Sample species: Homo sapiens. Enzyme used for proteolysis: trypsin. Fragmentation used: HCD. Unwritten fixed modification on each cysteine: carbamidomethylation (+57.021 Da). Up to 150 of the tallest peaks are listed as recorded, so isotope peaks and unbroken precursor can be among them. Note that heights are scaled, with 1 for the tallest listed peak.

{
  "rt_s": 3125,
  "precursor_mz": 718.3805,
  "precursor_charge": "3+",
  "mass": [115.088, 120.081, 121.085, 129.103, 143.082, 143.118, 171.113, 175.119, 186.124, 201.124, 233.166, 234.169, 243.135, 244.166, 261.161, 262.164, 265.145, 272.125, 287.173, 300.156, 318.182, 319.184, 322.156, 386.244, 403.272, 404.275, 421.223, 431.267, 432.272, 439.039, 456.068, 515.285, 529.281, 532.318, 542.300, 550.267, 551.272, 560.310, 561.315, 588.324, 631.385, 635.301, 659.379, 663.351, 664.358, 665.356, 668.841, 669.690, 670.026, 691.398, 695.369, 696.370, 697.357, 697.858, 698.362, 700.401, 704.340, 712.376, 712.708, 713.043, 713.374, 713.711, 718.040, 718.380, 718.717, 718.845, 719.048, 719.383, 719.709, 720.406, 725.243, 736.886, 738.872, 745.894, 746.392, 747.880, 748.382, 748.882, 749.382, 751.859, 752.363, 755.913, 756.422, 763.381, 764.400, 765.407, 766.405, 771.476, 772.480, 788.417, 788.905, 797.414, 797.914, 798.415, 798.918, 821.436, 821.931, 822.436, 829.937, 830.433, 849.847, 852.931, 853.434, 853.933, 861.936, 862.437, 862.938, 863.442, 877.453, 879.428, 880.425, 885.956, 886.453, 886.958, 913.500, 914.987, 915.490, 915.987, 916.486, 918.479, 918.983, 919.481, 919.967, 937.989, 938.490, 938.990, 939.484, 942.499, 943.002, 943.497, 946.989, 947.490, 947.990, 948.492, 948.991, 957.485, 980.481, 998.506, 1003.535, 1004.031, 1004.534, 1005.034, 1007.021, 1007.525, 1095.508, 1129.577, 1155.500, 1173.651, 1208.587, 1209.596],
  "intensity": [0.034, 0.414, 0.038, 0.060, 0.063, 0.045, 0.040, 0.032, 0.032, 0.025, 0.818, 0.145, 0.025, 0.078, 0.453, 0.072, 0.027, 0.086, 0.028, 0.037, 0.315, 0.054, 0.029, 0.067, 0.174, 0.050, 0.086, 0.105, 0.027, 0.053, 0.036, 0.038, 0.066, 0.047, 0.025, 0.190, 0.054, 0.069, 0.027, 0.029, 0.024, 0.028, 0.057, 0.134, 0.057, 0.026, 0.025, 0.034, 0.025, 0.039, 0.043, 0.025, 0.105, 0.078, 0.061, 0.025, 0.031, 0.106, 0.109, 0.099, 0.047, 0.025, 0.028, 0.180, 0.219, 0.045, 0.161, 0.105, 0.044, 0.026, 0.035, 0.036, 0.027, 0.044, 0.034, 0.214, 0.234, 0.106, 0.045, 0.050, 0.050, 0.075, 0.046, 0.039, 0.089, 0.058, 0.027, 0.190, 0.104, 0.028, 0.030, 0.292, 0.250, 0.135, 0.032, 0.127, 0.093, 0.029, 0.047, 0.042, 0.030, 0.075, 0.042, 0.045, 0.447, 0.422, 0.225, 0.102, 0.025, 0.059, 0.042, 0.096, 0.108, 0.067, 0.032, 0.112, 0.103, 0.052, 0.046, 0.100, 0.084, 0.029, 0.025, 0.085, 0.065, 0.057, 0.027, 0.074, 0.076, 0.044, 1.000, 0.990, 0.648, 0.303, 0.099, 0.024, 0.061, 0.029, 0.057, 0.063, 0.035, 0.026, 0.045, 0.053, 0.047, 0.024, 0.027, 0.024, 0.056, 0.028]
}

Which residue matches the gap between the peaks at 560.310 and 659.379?
gap=99.069; residue=valine (V); residue mass=99.068

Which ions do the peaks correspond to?
m/z 175.119: y1 +R
m/z 322.156: y2 +M[+15.9949]
m/z 421.223: y3 +V
m/z 550.267: y4 +E
m/z 663.351: y5 +L
m/z 764.400: y6 +T
m/z 879.428: y7 +D
m/z 980.481: y8 +T
m/z 1095.508: y9 +D
m/z 1208.587: y10 +L
m/z 668.841: y11++ +K
m/z 697.357: y12++ +G
m/z 747.880: y13++ +T
m/z 797.414: y14++ +V
m/z 861.936: y15++ +E
m/z 918.479: y16++ +L
m/z 946.989: y17++ +G
m/z 1003.535: y18++ +L
m/z 261.161: b2 +FL
m/z 318.182: b3 +G
m/z 431.267: b4 +L
m/z 560.310: b5 +E
m/z 659.379: b6 +V
m/z 1173.651: b11
m/z 695.369: b13++ +TD
m/z 745.894: b14++ +T
m/z 700.401: y6-CH4SO
m/z 665.356: y12-CH4SO++
m/z 738.872: y13-H2O++
m/z 788.905: y14-NH3++
m/z 829.937: y15-CH4SO++
m/z 852.931: y15-H2O++
m/z 914.987: y17-CH4SO++
m/z 937.989: y17-H2O++
m/z 542.300: b5-H2O
m/z 736.886: b14-H2O++
m/z 233.166: a2
m/z 403.272: a4
m/z 532.318: a5
m/z 631.385: a6
m/z 712.376: parent-H2O+++
m/z 718.380: parent+++
m/z 143.118: internal LG-CO
m/z 171.113: internal LG
m/z 186.124: internal GK
m/z 201.124: internal VT
m/z 243.135: internal LE
m/z 287.173: internal TGK
m/z 300.156: internal GLE
m/z 386.244: internal VTGK
m/z 120.081: imm. F
m/z 121.085: imm. F 13C
m/z 234.169: a2 13C
m/z 262.164: b2 13C
m/z 319.184: b3 13C
m/z 404.275: a4 13C
m/z 432.272: b4 13C
m/z 551.272: y4 13C
m/z 561.315: b5 13C
m/z 664.358: y5 13C
m/z 697.858: y12++ 13C
m/z 698.362: y12++ 13C2
m/z 712.708: parent-H2O+++ 13C
m/z 713.043: parent-H2O+++ 13C2
m/z 713.374: parent-H2O+++ 13C3
m/z 718.717: parent+++ 13C
m/z 719.048: parent+++ 13C2
m/z 719.383: parent+++ 13C3
m/z 746.392: b14++ 13C
m/z 748.382: y13++ 13C
m/z 748.882: y13++ 13C2
m/z 749.382: y13++ 13C3
m/z 765.407: y6 13C
m/z 766.405: y6 13C2
m/z 797.914: y14++ 13C
m/z 798.415: y14++ 13C2
m/z 798.918: y14++ 13C3
m/z 830.433: y15-CH4SO++ 13C
m/z 853.434: y15-H2O++ 13C
m/z 853.933: y15-H2O++ 13C2
m/z 862.437: y15++ 13C
m/z 862.938: y15++ 13C2
m/z 863.442: y15++ 13C3
m/z 880.425: y7 13C
m/z 915.490: y17-CH4SO++ 13C
m/z 915.987: y17-CH4SO++ 13C2
m/z 916.486: y17-CH4SO++ 13C3
m/z 918.983: y16++ 13C
m/z 919.481: y16++ 13C2
m/z 938.490: y17-H2O++ 13C
m/z 938.990: y17-H2O++ 13C2
m/z 939.484: y17-H2O++ 13C3
m/z 947.490: y17++ 13C
m/z 947.990: y17++ 13C2
m/z 948.492: y17++ 13C3
m/z 1004.031: y18++ 13C
m/z 1004.534: y18++ 13C2
m/z 1005.034: y18++ 13C3
m/z 1209.596: y10 13C

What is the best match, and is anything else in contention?
FLGLEVTGKLDTDTLEVM[+15.9949]R - 0.99

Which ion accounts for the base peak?
The peak at m/z 946.989 is assigned to y17++, which represents the last 17 residues (GLEVTGKLDTDTLEVMR), charge 2+.

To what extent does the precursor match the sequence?
The theoretical m/z is 718.3768, which gives an error of +5.2 ppm.

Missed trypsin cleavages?
Cleavage did not occur after K9; the total is 1.